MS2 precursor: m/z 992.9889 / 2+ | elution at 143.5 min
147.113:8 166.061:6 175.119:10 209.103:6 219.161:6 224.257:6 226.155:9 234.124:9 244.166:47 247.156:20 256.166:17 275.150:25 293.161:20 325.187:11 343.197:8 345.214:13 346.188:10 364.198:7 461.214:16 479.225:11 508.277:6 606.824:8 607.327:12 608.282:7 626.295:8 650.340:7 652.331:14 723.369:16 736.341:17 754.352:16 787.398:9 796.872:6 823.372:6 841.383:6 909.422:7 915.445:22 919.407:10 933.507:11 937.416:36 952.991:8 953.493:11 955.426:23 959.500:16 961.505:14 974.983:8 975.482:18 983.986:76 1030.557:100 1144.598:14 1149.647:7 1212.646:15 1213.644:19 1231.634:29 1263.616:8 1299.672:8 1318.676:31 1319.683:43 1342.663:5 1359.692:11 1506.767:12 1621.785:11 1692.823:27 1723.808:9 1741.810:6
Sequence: [Acetyl]-LHADFQSNPPIAGSYTPK
How sure: good
Precursor error: -2.9 ppm | Explained intensity: 65% | Backbone bonds with an ion: 15 of 17 | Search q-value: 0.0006 | Protein's organism: Drosophila melanogaster | Order not shown by the fragments: P10-I11, G13-S14
Fragment assignments: {"147.113": "y1", "209.103": "internal HA", "226.155": "y2-H2O", "244.166": "y2", "275.150": "b2-H2O", "293.161": "b2", "345.214": "y3", "346.188": "b3-H2O", "364.198": "b3", "461.214": "b4-H2O", "479.225": "b4", "508.277": "y4", "608.282": "b5-H2O", "626.295": "b5", "652.331": "y6", "723.369": "y7", "736.341": "b6-H2O", "754.352": "b6", "823.372": "b7-H2O", "841.383": "b7", "915.445": "y17²⁺", "933.507": "y9", "937.416": "b8-H2O", "955.426": "b8", "983.986": "precursor-H2O²⁺", "1030.557": "y10", "1144.598": "y11", "1231.634": "y12", "1342.663": "y13-NH3", "1359.692": "y13", "1506.767": "y14", "1621.785": "y15", "1692.823": "y16", "1723.808": "b16-H2O", "1741.810": "b16"}

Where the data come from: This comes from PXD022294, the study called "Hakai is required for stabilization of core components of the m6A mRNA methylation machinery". Origin (species): Drosophila melanogaster. Conditions of this sample: strain: S2R+; material: cells; genotype: control knockdown (lacZ dsRNA). Digestion enzyme: trypsin. Instrument: Q Exactive Plus, HCD.